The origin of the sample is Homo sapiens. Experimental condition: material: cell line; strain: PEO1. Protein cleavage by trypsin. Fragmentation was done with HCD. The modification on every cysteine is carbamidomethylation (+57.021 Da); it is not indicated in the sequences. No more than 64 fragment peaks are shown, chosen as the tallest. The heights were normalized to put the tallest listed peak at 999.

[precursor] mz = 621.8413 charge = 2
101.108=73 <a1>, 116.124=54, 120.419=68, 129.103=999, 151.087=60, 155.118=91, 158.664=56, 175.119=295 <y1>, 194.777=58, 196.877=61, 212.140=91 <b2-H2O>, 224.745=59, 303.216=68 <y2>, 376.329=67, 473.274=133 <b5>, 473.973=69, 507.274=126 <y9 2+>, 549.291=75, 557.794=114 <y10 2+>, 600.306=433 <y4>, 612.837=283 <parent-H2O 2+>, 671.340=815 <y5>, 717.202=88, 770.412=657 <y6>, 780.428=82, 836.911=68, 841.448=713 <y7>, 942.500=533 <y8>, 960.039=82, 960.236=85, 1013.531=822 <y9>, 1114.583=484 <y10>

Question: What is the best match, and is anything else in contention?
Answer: {"KTATAVAHCKR": 0.99}

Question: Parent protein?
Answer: Small ribosomal subunit protein uS9 (RPS16, P62249), residues 17 to 27.

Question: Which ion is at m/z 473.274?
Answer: The signal at m/z 473.274 is annotated b5: the first 5 residues (KTATA), charge 1+.

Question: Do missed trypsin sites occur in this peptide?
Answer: Missed cleavage count: 2; located after K1 and K10.

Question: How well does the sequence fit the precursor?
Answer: The theoretical m/z is 621.8404, which gives an error of +1.4 ppm.